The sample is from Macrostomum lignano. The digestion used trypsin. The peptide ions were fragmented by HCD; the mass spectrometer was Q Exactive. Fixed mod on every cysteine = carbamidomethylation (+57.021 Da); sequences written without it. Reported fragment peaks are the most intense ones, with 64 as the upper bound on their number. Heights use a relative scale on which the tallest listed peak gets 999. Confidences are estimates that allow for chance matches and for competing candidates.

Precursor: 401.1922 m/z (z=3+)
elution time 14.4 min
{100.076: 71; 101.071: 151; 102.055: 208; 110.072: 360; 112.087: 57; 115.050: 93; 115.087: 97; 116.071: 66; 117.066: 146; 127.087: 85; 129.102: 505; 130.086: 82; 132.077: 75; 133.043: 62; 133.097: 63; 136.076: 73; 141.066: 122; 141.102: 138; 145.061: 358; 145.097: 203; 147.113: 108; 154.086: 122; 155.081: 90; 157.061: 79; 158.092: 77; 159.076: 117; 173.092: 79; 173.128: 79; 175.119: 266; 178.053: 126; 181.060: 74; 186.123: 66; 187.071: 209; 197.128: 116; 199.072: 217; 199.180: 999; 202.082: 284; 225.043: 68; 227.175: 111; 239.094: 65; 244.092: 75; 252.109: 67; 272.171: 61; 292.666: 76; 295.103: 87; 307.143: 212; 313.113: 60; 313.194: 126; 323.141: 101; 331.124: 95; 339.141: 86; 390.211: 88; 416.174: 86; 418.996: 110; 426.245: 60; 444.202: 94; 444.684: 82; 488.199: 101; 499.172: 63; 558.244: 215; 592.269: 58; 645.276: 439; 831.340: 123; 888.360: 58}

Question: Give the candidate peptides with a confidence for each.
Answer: LISGGESGGHCK, probability 99%

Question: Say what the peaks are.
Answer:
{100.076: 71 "unknown"; 101.071: 151 "unknown"; 102.055: 208 "immonium E"; 110.072: 360 "immonium H"; 112.087: 57 "unknown"; 115.050: 93 "unknown"; 115.087: 97 "unknown"; 116.071: 66 "unknown"; 117.066: 146 "unknown"; 127.087: 85 "unknown"; 129.102: 505 "y(1)-H2O"; 130.086: 82 "y(1)-NH3"; 132.077: 75 "unknown"; 133.043: 62 "immonium C(cam)"; 133.097: 63 "unknown"; 136.076: 73 "unknown"; 141.066: 122 "unknown"; 141.102: 138 "unknown"; 145.061: 358 "unknown"; 145.097: 203 "unknown"; 147.113: 108 "y(1)"; 154.086: 122 "unknown"; 155.081: 90 "unknown"; 157.061: 79 "unknown"; 158.092: 77 "unknown"; 159.076: 117 "unknown"; 173.092: 79 "unknown"; 173.128: 79 "unknown"; 175.119: 266 "unknown"; 178.053: 126 "unknown"; 181.060: 74 "unknown"; 186.123: 66 "unknown"; 187.071: 209 "unknown"; 197.128: 116 "unknown"; 199.072: 217 "unknown"; 199.180: 999 "a(2)"; 202.082: 284 "SGG internal"; 225.043: 68 "unknown"; 227.175: 111 "b(2)"; 239.094: 65 "unknown"; 244.092: 75 "GGE internal"; 252.109: 67 "GGH internal"; 272.171: 61 "unknown"; 292.666: 76 "unknown"; 295.103: 87 "unknown"; 307.143: 212 "y(2)"; 313.113: 60 "unknown"; 313.194: 126 "unknown"; 323.141: 101 "y(6)²⁺"; 331.124: 95 "SGGE internal"; 339.141: 86 "SGGH internal"; 390.211: 88 "unknown"; 416.174: 86 "y(8)²⁺"; 418.996: 110 "unknown"; 426.245: 60 "unknown"; 444.202: 94 "y(3)"; 444.684: 82 "y(9)²⁺"; 488.199: 101 "y(10)²⁺"; 499.172: 63 "unknown"; 558.244: 215 "y(5)"; 592.269: 58 "unknown"; 645.276: 439 "y(6)"; 831.340: 123 "y(8)"; 888.360: 58 "y(9)"}